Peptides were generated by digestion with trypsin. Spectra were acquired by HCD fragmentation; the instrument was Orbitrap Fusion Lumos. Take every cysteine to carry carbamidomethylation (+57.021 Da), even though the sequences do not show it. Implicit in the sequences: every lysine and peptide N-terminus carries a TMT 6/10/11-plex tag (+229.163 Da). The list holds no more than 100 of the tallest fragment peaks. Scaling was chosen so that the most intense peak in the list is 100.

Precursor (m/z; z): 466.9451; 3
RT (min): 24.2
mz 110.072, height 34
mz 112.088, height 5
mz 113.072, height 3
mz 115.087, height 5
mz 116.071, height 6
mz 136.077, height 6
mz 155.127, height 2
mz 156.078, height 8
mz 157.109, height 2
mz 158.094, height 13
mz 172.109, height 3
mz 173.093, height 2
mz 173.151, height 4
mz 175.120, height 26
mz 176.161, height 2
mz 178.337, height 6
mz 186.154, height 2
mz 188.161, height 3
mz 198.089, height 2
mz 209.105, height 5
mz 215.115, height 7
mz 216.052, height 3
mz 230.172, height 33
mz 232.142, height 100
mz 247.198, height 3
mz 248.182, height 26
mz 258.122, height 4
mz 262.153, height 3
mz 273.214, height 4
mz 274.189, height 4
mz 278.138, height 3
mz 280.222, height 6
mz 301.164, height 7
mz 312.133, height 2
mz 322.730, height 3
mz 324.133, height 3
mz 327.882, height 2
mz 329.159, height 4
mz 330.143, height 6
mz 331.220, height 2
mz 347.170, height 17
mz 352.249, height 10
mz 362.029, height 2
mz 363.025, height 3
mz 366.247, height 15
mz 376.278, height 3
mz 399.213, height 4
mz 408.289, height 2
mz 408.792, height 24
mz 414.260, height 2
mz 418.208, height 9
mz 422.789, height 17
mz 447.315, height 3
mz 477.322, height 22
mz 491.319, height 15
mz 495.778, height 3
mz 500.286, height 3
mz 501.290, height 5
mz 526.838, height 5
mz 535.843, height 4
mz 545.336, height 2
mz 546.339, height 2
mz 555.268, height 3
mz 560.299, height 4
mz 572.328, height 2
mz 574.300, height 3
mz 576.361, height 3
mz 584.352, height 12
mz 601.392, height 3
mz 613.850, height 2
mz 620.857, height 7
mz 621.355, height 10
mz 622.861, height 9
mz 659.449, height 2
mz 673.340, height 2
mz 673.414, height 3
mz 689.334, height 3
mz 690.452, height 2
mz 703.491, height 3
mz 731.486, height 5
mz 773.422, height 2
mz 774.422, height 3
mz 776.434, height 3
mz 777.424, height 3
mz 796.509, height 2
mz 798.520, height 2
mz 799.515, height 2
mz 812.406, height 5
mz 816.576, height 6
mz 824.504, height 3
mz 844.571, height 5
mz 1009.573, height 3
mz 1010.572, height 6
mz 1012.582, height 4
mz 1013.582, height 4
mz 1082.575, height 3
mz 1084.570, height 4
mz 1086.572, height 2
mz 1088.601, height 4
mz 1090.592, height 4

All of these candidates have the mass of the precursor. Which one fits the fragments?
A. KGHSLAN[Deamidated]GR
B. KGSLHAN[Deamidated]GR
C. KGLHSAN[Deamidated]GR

B
Totals of matched b and y ions: 9 for A, 15 for B and 9 for C.

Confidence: 99%
Peak assignments: y2 = 232.142, imm H = 110.072, whole tag = 230.172, y1 = 175.120, b4^2+ = 422.789, y3 = 347.170, b5^2+ = 491.319, b3^2+ = 366.247, y1-NH3 = 158.094, b7^2+ = 584.352, y4 = 418.208, y2-NH3 = 215.115, a4 = 816.576, y3-NH3 = 330.143, b3 = 731.486, b4 = 844.571, imm R-NH3 = 112.088, internal HA = 209.105, y8 = 812.406, b6^2+ = 526.838, y3-H2O = 329.159, y5 = 555.268, a3 = 703.491, y5^2+ = 278.138, internal HAN[Deamidated] = 324.133, b2^2+ = 322.730, y1-H2O = 157.109